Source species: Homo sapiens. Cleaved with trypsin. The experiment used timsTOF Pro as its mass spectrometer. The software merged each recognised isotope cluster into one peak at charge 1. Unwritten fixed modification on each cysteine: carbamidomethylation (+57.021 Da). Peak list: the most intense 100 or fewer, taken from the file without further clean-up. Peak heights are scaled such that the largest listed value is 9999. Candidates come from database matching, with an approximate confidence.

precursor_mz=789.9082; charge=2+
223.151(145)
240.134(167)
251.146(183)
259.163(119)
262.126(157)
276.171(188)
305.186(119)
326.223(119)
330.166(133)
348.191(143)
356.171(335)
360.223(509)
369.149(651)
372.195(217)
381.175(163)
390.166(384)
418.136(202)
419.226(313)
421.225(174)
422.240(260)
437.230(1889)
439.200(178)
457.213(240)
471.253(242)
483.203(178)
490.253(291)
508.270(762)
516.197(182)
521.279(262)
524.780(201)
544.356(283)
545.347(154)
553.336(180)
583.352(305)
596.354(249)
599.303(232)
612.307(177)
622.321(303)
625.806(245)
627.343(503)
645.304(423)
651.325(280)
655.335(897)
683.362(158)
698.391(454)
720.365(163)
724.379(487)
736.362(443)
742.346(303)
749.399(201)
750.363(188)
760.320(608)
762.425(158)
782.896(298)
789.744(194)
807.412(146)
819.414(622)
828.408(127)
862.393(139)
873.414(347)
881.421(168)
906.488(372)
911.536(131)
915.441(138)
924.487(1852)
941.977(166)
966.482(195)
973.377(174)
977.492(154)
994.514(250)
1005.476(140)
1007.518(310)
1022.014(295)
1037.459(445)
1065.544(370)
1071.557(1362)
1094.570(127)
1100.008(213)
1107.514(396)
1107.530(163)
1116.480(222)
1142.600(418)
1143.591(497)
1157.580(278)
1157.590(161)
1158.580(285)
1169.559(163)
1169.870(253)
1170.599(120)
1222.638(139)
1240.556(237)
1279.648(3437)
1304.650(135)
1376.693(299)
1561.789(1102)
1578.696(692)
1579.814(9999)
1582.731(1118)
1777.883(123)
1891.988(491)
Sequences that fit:
1. WLHAFPELYFQK [99%]
Mass error: -0.8 ppm | Bond coverage: 8 of 11 | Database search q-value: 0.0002 | Taxon: Homo sapiens | Peptide ends: one end was not made by the enzyme | Stretches of unproven order: W1-L2, P6-E7, Q11-K12
Ions assigned: 356.171 [int HAF], 422.240 [y3], 437.230 [b3], 439.200 [int YFQ], 490.253 [b4-H2O], 508.270 [b4], 627.343 [a5], 655.335 [b5], 698.391 [y5], 881.421 [b7], 924.487 [y7], 994.514 [b8], 1071.557 [y8], 1142.600 [y9], 1157.580 [b9], 1158.580 [b9 isotope], 1279.648 [y10], 1304.650 [b10]